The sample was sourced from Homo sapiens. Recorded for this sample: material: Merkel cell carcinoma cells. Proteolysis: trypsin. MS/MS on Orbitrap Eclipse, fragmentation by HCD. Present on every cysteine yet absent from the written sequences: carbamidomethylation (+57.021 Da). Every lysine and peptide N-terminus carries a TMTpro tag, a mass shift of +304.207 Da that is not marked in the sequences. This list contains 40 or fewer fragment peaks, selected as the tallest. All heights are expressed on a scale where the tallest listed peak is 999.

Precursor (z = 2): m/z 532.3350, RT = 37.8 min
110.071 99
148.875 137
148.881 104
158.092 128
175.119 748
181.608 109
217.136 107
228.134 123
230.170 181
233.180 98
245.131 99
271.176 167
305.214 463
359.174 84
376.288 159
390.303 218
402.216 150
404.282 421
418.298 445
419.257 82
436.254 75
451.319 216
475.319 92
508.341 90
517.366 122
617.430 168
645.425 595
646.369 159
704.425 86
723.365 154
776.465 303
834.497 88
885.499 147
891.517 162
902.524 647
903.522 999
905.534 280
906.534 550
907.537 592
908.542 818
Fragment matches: y1 = 175.119, y6 = 646.369, b1 = 418.298, b2 = 475.319, b4 = 645.425, b5 = 776.465, y1-NH3 = 158.092, y2-NH3 = 271.176, y3-NH3 = 402.216, a1 = 390.303, a4 = 617.430, int. GGI = 228.134, int. GGIM = 359.174, tag ion = 305.214
Call: LGGIMLR
Match confidence: strong
Calculated mass: 1062.6544 Da | Intensity explained: 37% | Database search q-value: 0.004 | Protein's organism: Homo sapiens